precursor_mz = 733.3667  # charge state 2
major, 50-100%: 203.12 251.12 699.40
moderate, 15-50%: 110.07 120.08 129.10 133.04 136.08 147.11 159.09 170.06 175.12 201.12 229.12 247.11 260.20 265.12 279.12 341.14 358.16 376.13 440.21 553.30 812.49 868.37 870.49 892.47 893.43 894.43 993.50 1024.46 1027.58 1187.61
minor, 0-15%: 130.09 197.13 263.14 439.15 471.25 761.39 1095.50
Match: FMC(cam)SQLPNEVLK
Posterior probability: 99%
Mods: carbamidomethylation on C3; Chemical formula: C64H104N16O19S2; Theoretical neutral mass: 1464.7105 Da; Explained intensity: 50%; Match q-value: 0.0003; Protein's organism: Bos taurus; Measured neutral mass: 1464.719 Da
Assigned peaks: F immonium at 120.08; y1-H2O at 129.10; y1-NH3 at 130.09; C(cam) immonium at 133.04; y1 at 147.11; a2 at 251.12; y2 at 260.20; b2 at 279.12; int PNE at 341.14; int C(cam)SQ at 376.13; b3 at 439.15; int PNEV at 440.21; int PNEVL at 553.30; y6 at 699.40; y7 at 812.49; y9 at 1027.58; y10 at 1187.61

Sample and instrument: Sample species: Bos taurus. Rumen epithelium ground in liquid nitrogen, lysed in urea buffer, reduced, alkylated, acetone precipitated, trypsin digested and C18 desalted. Label-free nanoLC-MS/MS on a C18 column with a Q Exactive HF, data-dependent top-40 HCD. Proteins were subjected to digestion with trypsin. Mass spectrometer: Q Exactive HF. Fragmentation method: HCD.